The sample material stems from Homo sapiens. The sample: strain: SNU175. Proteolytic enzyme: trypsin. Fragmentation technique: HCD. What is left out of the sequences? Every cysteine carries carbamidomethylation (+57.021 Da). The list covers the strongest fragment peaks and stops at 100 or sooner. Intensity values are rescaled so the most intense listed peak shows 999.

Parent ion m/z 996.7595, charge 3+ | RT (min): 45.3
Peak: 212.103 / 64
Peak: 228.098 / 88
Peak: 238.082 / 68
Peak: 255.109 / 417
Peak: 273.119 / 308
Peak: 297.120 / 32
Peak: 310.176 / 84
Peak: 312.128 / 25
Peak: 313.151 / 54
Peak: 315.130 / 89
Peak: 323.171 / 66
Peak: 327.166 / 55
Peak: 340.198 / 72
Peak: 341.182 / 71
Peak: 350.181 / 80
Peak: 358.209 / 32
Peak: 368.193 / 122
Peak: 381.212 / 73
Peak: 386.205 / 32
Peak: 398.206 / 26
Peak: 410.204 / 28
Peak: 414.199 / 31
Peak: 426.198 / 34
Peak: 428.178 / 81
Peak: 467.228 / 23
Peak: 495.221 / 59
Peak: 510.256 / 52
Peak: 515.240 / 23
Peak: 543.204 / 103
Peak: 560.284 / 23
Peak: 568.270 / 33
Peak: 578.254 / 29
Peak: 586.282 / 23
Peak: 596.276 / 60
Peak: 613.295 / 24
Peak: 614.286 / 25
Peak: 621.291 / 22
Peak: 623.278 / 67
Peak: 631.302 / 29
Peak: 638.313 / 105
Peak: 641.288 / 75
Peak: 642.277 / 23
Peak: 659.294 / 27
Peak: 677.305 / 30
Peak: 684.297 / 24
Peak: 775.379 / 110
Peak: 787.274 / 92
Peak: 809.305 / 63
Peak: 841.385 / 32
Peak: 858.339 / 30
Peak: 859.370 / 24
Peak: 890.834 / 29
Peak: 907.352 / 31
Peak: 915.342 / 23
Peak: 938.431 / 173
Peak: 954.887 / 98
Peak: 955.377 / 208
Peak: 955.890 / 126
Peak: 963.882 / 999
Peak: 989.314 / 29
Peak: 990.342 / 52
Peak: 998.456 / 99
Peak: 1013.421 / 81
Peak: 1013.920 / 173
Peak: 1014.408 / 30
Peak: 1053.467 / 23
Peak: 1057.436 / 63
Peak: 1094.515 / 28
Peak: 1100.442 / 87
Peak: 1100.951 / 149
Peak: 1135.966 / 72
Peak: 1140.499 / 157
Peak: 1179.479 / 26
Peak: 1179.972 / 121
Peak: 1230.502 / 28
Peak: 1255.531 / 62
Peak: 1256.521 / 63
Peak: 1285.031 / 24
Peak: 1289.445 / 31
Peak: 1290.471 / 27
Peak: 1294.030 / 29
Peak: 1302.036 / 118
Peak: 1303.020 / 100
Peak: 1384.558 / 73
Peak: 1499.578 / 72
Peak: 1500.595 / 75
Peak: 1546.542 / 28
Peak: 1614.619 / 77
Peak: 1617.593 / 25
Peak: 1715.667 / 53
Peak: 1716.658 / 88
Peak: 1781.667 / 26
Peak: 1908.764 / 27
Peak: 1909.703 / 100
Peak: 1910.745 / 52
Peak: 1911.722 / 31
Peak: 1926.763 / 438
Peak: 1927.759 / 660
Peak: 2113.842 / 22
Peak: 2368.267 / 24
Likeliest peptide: ANSIGSTSASSVPNTDDEDSDYHQEAYK
Confidence in the match: 99%
Modified residues: none | Mass error: +0.9 ppm | Taxon: Homo sapiens | Neutral mass: 2987.257 Da | Residues whose order the peaks leave open: A1-S3, G5-T7, Y27-K28
Matched peaks: internal PN = 212.103, b3-H2O = 255.109, b3 = 273.119, y2 = 310.176, internal PNT = 313.151, a4 = 358.209, b4-H2O = 368.193, y3 = 381.212, b4 = 386.205, internal SVPN = 398.206, b5-NH3 = 426.198, internal PNTD = 428.178, y4 = 510.256, internal PNTDD = 543.204, b7-H2O = 613.295, b7-NH3 = 614.286, y5-NH3 = 621.291, b7 = 631.302, y5 = 638.313, y6 = 775.379, y14^2 = 858.339, b10-NH3 = 859.370, y15^2 = 915.342, y7 = 938.431, y16-H2O^2 = 954.887, y16-NH3^2 = 955.377, y16^2 = 963.882, y17^2 = 1013.421, y17^2 isotope = 1013.920, y8 = 1053.467, y19^2 = 1100.442, y19^2 isotope = 1100.951, y20^2 = 1135.966, y9 = 1140.499, y21^2 = 1179.479, y10 = 1255.531, y24^2 = 1302.036, y11 = 1384.558, y12 = 1499.578, y13 = 1614.619, y14 = 1715.667, y14 isotope = 1716.658, y16-H2O = 1908.764, y16-NH3 = 1909.703, y16 = 1926.763, y16 isotope = 1927.759